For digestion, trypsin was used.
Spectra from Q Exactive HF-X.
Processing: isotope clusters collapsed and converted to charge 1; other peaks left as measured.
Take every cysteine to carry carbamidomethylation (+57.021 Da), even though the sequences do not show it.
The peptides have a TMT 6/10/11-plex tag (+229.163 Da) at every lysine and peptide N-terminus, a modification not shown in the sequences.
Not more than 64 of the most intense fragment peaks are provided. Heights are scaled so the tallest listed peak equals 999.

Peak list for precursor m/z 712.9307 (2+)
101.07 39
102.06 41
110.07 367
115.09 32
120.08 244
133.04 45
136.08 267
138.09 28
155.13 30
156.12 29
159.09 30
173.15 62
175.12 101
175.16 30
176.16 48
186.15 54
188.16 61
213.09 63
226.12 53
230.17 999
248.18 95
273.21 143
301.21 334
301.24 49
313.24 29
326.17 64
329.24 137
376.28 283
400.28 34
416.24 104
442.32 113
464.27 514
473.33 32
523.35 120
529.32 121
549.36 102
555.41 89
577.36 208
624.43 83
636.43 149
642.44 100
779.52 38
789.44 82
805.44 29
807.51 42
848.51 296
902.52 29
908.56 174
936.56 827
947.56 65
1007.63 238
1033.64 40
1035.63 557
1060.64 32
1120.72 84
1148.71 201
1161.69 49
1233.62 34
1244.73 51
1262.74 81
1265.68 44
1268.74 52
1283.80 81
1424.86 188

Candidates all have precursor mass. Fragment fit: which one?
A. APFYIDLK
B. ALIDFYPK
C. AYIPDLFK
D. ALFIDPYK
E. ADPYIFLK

Candidate C. Totals of matched b and y ions: 2 for A, 3 for B, 9 for C, 2 for D and 5 for E.

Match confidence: 0.98
Peak assignments:
ion	m/z
intact tag	230.17
b_2	464.27
b_1	301.21
y_5	848.51
y_1	376.28
immonium Y	136.08
immonium F	120.08
b_3	577.36
parent	1424.86
y_3	636.43
a_1	273.21
y_2	523.35
a_3	549.36
b_5	789.44
IPD internal	326.17
b_6	902.52